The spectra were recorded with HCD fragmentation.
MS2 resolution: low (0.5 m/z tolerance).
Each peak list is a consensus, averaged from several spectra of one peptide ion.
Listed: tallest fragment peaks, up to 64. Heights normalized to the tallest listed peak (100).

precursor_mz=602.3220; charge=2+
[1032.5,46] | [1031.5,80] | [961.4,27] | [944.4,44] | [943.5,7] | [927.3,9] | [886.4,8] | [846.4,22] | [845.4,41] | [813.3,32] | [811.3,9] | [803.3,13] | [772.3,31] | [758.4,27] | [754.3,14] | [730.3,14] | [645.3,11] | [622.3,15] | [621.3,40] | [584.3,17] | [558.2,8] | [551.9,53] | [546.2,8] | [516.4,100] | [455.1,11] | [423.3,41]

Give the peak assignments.
516.4 y9 2+
1031.5 y9
551.9 y10 2+
1032.5 y9 isotope
944.4 b9
845.4 y7
423.3 y7 2+
621.3 y5
813.3 b8-H2O
758.4 y6
846.4 y7 isotope
622.3 y5 isotope
803.3 a8
943.5 y8-NH3

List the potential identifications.
* TAADSHTFLLK - 99%

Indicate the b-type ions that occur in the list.
b9.

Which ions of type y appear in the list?
y5, y6, y7, y9 and y10.